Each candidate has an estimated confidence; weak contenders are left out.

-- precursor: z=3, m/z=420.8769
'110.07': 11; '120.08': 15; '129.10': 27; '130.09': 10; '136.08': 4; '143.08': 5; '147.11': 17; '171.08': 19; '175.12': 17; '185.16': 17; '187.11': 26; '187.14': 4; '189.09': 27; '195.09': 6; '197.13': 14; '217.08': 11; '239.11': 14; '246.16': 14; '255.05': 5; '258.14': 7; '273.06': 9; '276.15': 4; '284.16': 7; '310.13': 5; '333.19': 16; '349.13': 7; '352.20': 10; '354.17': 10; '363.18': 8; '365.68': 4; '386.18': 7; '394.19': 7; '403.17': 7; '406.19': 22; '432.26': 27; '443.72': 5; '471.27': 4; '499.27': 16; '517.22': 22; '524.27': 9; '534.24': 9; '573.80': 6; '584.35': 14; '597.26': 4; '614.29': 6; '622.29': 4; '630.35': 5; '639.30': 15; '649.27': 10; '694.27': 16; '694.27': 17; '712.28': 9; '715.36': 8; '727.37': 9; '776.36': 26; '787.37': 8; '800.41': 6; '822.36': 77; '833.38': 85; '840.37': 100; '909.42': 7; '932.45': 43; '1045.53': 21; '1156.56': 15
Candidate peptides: {"LTHFLDQC[Carbamidomethyl]AR": "99%"}
Intensity explained: 18%
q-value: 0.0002
Source protein: FH1/FH2 domain-containing protein 1 (FHOD1, Q9Y613)
Organism: Homo sapiens
Neutral mass: 1259.609 Da
Peak labels:
ion	m/z
y3	406.19
y4-NH3	517.22
y1	175.12
b4	499.27
imm(F)	120.08
b2-H2O	197.13
y2	246.16
imm(H)	110.07
y5	649.27
b3	352.20
y4	534.24
b6	727.37
y7	909.42
a4	471.27
a2	187.14

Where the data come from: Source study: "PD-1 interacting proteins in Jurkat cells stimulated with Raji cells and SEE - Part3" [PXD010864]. The sample comes from Homo sapiens. Recorded for this sample: strain: Jurkat T cells with Raji B cells; material: cell lysate; extract: Strep-Tactin affinity purification of PD-1 complexes. Digested with trypsin. Instrument of acquisition: Orbitrap Fusion Lumos. Fragment peaks have been charge-reduced to 1+ wherever their charge could be determined.